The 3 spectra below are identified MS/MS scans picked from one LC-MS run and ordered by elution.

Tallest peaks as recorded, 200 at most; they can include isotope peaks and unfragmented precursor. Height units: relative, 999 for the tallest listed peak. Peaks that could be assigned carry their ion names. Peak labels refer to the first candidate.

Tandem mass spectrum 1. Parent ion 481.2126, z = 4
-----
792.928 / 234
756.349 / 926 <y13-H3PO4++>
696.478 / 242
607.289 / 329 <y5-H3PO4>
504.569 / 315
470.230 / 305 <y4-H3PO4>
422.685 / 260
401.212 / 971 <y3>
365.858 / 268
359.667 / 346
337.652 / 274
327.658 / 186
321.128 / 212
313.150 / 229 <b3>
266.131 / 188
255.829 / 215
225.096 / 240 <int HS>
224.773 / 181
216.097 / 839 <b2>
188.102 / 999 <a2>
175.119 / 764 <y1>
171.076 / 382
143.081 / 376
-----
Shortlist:
#1 NTPSQHSHSIQHS[+79.9663]PER	85%

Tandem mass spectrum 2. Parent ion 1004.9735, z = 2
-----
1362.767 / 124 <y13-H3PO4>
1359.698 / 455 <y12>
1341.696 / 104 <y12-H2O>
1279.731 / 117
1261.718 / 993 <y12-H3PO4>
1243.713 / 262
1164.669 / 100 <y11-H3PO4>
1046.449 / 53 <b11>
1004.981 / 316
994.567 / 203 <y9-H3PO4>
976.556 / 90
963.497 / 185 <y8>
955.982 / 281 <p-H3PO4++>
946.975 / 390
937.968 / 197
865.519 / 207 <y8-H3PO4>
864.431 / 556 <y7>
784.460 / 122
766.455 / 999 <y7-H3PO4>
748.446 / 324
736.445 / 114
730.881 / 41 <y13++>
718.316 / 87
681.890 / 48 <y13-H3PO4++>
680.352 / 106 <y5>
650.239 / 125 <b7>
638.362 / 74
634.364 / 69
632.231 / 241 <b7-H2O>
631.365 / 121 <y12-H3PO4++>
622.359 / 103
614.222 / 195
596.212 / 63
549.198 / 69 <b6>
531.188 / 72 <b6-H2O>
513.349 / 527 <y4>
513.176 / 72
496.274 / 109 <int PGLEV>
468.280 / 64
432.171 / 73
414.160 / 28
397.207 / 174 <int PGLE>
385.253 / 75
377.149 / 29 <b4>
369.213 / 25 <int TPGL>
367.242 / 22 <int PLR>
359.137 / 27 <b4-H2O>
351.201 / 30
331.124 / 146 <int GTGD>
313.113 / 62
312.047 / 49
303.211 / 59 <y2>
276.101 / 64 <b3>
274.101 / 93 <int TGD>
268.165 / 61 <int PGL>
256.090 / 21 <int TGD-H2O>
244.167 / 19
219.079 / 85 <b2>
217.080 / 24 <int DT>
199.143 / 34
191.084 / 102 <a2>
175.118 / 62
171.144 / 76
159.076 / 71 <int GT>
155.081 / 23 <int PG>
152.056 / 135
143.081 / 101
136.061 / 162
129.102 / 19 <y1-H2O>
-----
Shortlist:
#1 SMGTGDTPGLEVPSS[+79.9663]PLRK	85%
#2 SMGTGDTPGLEVPS[+79.9663]SPLRK	15%

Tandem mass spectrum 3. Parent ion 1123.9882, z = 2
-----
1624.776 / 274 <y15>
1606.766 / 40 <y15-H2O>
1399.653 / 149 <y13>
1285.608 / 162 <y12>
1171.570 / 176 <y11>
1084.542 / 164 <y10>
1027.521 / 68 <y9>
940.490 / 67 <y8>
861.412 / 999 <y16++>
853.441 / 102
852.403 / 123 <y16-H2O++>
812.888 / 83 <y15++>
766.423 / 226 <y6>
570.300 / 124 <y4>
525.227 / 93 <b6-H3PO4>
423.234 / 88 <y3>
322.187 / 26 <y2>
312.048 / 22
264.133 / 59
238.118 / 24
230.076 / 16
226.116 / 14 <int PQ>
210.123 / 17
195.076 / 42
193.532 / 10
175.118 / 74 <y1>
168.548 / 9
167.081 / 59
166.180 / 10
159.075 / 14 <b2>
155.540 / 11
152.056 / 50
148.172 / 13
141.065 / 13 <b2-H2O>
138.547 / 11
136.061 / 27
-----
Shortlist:
#1 GTEAS[+79.9663]PPQNNSGSSSPVFTFR	98%

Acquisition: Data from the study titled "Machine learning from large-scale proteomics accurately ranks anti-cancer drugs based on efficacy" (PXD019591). The sample analysed here came from Homo sapiens. Conditions of this sample: material: cancer cell line. Digestion of the proteins employed trypsin. The instrument in this experiment was Q Exactive Plus.